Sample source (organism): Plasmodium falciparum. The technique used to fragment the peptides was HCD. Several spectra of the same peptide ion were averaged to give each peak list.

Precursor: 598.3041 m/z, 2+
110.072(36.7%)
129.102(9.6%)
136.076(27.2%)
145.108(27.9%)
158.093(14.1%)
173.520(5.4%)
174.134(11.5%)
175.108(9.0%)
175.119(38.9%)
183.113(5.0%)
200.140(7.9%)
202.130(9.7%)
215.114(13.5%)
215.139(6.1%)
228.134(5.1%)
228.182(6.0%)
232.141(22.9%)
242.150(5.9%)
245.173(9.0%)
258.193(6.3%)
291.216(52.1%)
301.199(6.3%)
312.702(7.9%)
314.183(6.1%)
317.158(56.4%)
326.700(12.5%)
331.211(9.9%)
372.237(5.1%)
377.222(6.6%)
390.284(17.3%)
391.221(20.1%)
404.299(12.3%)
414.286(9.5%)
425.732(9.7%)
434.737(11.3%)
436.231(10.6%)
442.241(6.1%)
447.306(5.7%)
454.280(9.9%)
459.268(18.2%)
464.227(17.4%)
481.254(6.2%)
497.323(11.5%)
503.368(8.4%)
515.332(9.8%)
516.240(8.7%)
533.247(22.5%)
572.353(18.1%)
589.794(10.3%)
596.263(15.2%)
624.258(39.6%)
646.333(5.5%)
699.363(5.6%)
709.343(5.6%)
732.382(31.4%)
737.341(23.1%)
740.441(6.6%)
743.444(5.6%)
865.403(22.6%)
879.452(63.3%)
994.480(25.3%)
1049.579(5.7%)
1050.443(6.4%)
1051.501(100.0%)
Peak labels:
y1 +R 175.119
y2 +G 232.141
y3 +V 331.211
y4 +Q 459.268
y5 +I 572.353
y6 +C[+57.0215] 732.382
y7 +F 879.452
y8 +D 994.480
b1 +[+144.1021]-G 202.130
b2 +D 317.158
b3 +F 464.227
b4 +C[+57.0215] 624.258
b5 +I 737.341
b6 +Q 865.403
y1-17 158.093
y2-17 215.114
y3-17 314.183
y4-17 442.241
a1 174.134
a3 436.231
a4 596.263
a5 709.343
precursor-17^2+ 589.794
internal-QV-28 200.140
internal-QV 228.134
internal-IQ 242.150
cleaved tag 145.108
Possible identities: {"[+144.1021]-GDFC[+57.0215]IQVGR": "99%"}
Elemental formula: C48[13C]3H82N15[15N]O15S | Calculated monoisotopic mass: 1194.5937 Da | Intensity explained: 51% | Order taken from the database: none